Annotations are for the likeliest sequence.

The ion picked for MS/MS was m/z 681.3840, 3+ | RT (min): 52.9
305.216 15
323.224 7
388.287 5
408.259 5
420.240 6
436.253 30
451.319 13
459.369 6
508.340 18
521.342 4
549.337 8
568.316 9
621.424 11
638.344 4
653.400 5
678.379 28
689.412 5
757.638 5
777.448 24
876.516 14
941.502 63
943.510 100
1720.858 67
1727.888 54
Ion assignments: b1 (436.253) | b3 (678.379) | b4 (777.448) | y2 (508.340) | cleaved tag (305.216) | b5 (876.516) | y1 (451.319) | y3 (621.424) | b2 (549.337) | a1 (408.259) | a2 (521.342)
Potential peptides:
  [TMTpro]-MIEVVC[Carbamidomethyl]NDRLGK[TMTpro] - 99%
Modified residues: a TMTpro tag on the N-terminus, carbamidomethylation on C6 and a TMTpro tag on K12
Elemental formula: C75[13C]14H154N20[15N]4O25S2
Error: -0.4 ppm
Cleavages seen: 8 of 11
From protein: Ubiquitin-like protein 5 (UBL5, Q9BZL1)
Residues: 1-12
Organism: Homo sapiens
Measured neutral mass: 2041.130 Da
Order not shown by the fragments: C6-R9

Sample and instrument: Sample origin: Homo sapiens. The study asks how cancer-associated fibroblasts make EML4-ALK-driven non-small cell lung cancer cells resistant to ALK kinase inhibitors. Cell-type-specific labelling with amino acid precursors (CTAP) was combined with TMTpro 16-plex expression proteomics to compare cancer cells in monoculture and in coculture with fibroblasts, treated with vehicle (DMSO) or an ALK inhibitor, with 4 replicates each. All runs here are high-pH fractions of one multiplexed pool. Peptides were generated by digestion with trypsin. Instrument used: Q Exactive.